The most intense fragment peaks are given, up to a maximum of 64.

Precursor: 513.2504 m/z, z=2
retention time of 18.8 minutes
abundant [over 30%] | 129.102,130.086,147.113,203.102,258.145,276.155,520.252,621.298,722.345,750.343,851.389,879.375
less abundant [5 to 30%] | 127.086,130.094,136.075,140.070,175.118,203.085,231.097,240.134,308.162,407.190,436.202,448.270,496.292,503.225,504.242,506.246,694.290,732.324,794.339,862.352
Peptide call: RTFDTEEK
Probability: 0.80
Precursor neutral mass: 1024.486 Da
What each peak is: y1 (147.113), y2 (276.155), y4 (506.246), b4 (520.252), b5 (621.298), b6 (750.343), y1-H2O (129.102), y1-NH3 (130.086), y2-H2O (258.145), b4-NH3 (503.225), b6-H2O (732.324), b7-NH3 (862.352), a6 (722.345), prec-H2O++ (504.242), int. TE-CO (203.102), int. TE (231.097)

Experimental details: The sample was digested using trypsin. Acquisition: HCD on Q Exactive HF.